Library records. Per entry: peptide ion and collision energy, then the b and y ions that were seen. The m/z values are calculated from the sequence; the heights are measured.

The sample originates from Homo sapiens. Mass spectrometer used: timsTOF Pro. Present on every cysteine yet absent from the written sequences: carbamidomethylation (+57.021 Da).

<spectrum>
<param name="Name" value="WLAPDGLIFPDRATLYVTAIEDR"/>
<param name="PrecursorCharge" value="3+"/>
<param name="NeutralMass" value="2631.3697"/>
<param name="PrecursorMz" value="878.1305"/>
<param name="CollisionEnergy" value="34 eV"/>
<mz>300.171 371.208 583.287 640.309 704.357 753.393 833.951 866.477 883.957 915.483 940.499 966.489 997.041 1013.545 1079.573 1131.592 1167.110 1229.636</mz>
<I>100.0 23.7 28.9 19.9 33.5 10.7 21.1 10.1 16.2 16.8 24.6 2.6 20.2 19.9 29.8 30.1 28.3 17.9</I>
<label>"b2" "b3" "b5" "b6" "y6" "b7" "b15^2" "b8" "y15^2" "b16^2" "y16^2" "y8" "y17^2" "b9" "y9" "y20^2" "y21^2" "b22^2"</label>
</spectrum>

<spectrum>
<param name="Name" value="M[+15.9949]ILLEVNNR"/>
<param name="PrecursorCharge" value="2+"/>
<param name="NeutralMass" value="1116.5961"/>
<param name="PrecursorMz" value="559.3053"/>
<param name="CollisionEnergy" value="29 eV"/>
<mz>261.127 374.211 403.205 487.295 502.273 616.337 631.316 715.406 744.400 829.449 857.484 970.568</mz>
<I>53.6 69.6 28.3 47.3 50.6 34.6 100.0 7.6 92.4 25.3 47.7 21.1</I>
<label>"b2" "b3" "y3" "b4" "y4" "b5" "y5" "b6" "y6" "b7" "y7" "y8"</label>
</spectrum>

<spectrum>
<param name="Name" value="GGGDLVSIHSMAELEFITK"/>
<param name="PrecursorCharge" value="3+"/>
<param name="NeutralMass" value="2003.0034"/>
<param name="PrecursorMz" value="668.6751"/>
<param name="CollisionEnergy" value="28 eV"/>
<mz>287.099 361.245 400.183 499.251 527.753 653.329 709.871 750.440 753.387 802.921 859.463 879.482 945.487 950.519 1081.560 1125.536</mz>
<I>66.7 63.4 52.1 37.4 96.7 87.8 100.0 55.3 82.9 70.8 52.1 73.2 84.6 43.1 30.9 96.7</I>
<label>"b4" "y3" "b5" "b6" "b11^2" "y11^2" "y12^2" "y6" "y13^2" "y14^2" "y15^2" "y7" "y17^2" "y8" "y9" "b12"</label>
</spectrum>

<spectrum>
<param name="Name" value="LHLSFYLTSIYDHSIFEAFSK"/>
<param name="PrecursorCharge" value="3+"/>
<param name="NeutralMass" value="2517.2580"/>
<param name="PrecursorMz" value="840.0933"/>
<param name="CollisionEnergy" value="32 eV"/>
<mz>251.150 364.234 451.266 452.250 533.272 672.317 761.398 822.899 839.417 841.445 879.441 895.959 928.477 960.973 975.530 1034.507 1062.562 1078.023 1134.565 1186.583</mz>
<I>82.2 42.5 60.3 52.7 100.0 71.9 34.9 51.4 81.5 55.5 61.6 60.3 43.1 61.6 38.4 6.2 62.3 71.9 59.6 52.1</I>
<label>"b2" "b3" "b4" "y4" "y9^2" "y11^2" "b6" "y14^2" "b14^2" "y7" "y15^2" "b15^2" "y8" "y16^2" "b8" "y17^2" "b9" "y18^2" "y19^2" "b20^2"</label>
</spectrum>

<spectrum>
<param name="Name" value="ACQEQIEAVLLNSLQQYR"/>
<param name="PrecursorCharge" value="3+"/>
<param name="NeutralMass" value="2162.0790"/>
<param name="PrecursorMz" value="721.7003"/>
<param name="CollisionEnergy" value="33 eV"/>
<mz>466.241 594.299 617.235 707.383 717.391 730.319 794.416 859.361 908.458 930.399 1021.543 1029.467 1134.627</mz>
<I>70.4 49.6 85.6 100.0 58.4 64.0 54.4 24.0 68.0 19.2 83.2 40.0 72.0</I>
<label>"y3" "y4" "b5" "y5" "y12^2" "b6" "y6" "b7" "y7" "b8" "y8" "b9" "y9"</label>
</spectrum>

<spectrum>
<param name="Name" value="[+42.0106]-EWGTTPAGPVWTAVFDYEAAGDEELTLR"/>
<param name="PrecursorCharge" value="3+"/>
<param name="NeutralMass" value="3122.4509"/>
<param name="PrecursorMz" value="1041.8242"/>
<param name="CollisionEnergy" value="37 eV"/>
<mz>537.775 864.410 932.468 950.452 1003.505 1043.492 1074.543 1141.552 1224.568</mz>
<I>100.0 67.5 23.5 49.5 48.5 5.0 45.0 52.5 53.5</I>
<label>"y10^2" "y15^2" "y8" "y17^2" "y9" "y18^2" "y10" "y20^2" "b11"</label>
</spectrum>

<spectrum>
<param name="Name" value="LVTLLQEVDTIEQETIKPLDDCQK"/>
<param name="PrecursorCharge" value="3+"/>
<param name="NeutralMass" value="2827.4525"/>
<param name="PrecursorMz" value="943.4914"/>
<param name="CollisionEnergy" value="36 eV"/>
<mz>314.207 435.202 540.376 797.477 802.385 909.451 966.965 1026.067 1081.020 1201.591 1308.657</mz>
<I>48.5 100.0 55.3 69.7 90.9 83.3 53.8 60.6 44.7 45.5 47.7</I>
<label>"b3" "y3" "b5" "b7" "y13^2" "y15^2" "y16^2" "b18^2" "y18^2" "y20^2" "y22^2"</label>
</spectrum>

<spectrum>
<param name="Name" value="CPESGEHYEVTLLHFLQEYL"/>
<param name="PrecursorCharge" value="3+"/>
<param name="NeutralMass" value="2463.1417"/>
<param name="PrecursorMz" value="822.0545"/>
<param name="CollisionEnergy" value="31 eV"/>
<mz>295.165 387.133 399.148 424.208 474.165 552.266 594.735 660.229 665.350 752.906 758.343 812.419 826.872 834.438 900.406 949.478 956.949 995.999 1062.562 1085.499 1167.031</mz>
<I>81.9 35.1 72.5 32.2 15.8 45.6 42.1 11.7 29.8 46.8 86.6 45.0 54.4 56.7 39.2 27.5 100.0 63.7 31.0 32.2 41.5</I>
<label>"y2" "b3" "b7^2" "y3" "b4" "y4" "b10^2" "b6" "y5" "y12^2" "b13^2" "y6" "b14^2" "y13^2" "b15^2" "y7" "b16^2" "y16^2" "y8" "b18^2" "b19^2"</label>
</spectrum>

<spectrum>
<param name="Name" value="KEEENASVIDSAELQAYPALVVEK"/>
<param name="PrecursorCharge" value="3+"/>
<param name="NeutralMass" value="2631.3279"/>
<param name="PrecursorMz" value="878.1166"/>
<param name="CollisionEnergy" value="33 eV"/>
<mz>276.155 375.224 378.237 387.187 444.209 459.768 474.292 500.751 516.230 559.316 587.376 601.780 615.858 637.299 658.413 680.380 701.310 701.820 755.466 758.362 759.414 788.342 822.392 857.910 873.470 887.411 918.529 939.442 989.567 1000.495 1080.029 1115.521 1117.625 1129.563 1230.709 1273.591 1402.633</mz>
<I>29.2 37.6 30.8 29.2 63.2 38.8 41.6 47.2 32.8 49.6 44.4 54.8 100.0 52.4 38.4 33.2 57.2 65.2 52.4 24.8 9.6 32.0 59.2 86.4 43.2 38.8 76.8 30.4 30.8 22.8 31.2 54.4 27.2 25.6 20.4 31.6 19.6</I>
<label>"y2" "y3" "y7^2" "b3" "b8^2" "y8^2" "y4" "b9^2" "b4" "y10^2" "y5" "b11^2" "y11^2" "b12^2" "y6" "y12^2" "b6" "b13^2" "y7" "b14^2" "y14^2" "b7" "b15^2" "b16^2" "y16^2" "b8" "y8" "b17^2" "y9" "b9" "b20^2" "b10" "y10" "b21^2" "y11" "b12" "b13"</label>
</spectrum>

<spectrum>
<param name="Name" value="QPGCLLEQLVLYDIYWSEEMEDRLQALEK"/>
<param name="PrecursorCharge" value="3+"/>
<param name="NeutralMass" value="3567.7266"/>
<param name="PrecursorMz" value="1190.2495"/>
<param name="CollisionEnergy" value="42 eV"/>
<mz>276.155 389.239 429.264 556.255 616.819 669.339 681.340 789.377 798.381 857.520 882.417 926.440 963.949 972.547 1020.491 1039.524 1078.004 1101.590 1138.593 1159.536 1216.078 1251.677 1265.612 1322.154 1361.673 1386.183 1450.705 1490.716 1507.247</mz>
<I>51.9 54.2 89.9 89.1 85.3 79.1 72.1 50.4 57.3 79.8 100.0 31.8 41.1 48.0 94.5 36.4 51.9 41.1 52.7 46.5 7.7 58.9 83.7 74.4 64.3 93.8 85.3 34.1 55.0</I>
<label>"y2" "y3" "y7^2" "b5" "y10^2" "b6" "y11^2" "y13^2" "b7" "y7" "y14^2" "b8" "y15^2" "y8" "y16^2" "b9" "y17^2" "y9" "b10" "y18^2" "y19^2" "b11" "y20^2" "y21^2" "y11" "y22^2" "y23^2" "y12" "y24^2"</label>
</spectrum>

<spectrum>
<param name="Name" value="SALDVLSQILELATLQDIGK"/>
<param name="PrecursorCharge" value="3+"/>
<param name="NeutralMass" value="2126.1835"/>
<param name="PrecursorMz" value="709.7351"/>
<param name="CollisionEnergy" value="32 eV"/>
<mz>387.187 387.721 486.256 560.304 599.340 673.388 686.372 774.436 814.430 845.473 927.515 928.522 958.557 1087.599</mz>
<I>95.7 98.2 9.6 57.4 53.0 92.2 47.0 65.2 42.6 100.0 47.8 35.7 67.8 28.7</I>
<label>"b4" "y7^2" "b5" "y5" "b6" "y6" "b7" "y7" "b8" "y8" "b9" "y17^2" "y9" "y10"</label>
</spectrum>

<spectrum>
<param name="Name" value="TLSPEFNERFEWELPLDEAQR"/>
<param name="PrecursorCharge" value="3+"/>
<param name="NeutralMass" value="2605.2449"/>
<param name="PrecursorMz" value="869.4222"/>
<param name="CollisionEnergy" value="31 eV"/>
<mz>215.139 302.171 414.714 471.256 503.257 528.266 611.299 618.284 628.817 675.335 675.820 731.368 768.859 828.421 833.381 889.923 941.505 994.991 1040.000 1070.548 1153.048 1196.564 1256.627 1350.632 1385.670</mz>
<I>64.0 28.4 71.6 64.5 25.9 62.5 43.7 45.2 64.0 34.0 61.4 52.8 41.1 56.8 37.6 86.8 28.9 39.1 56.8 32.0 24.9 100.0 22.3 26.9 28.9</I>
<label>"b2" "b3" "y7^2" "y8^2" "y4" "b5" "b10^2" "y5" "y10^2" "b6" "b11^2" "y6" "b12^2" "y7" "b13^2" "b14^2" "y8" "b16^2" "y16^2" "y9" "y18^2" "y19^2" "y10" "b11" "y11"</label>
</spectrum>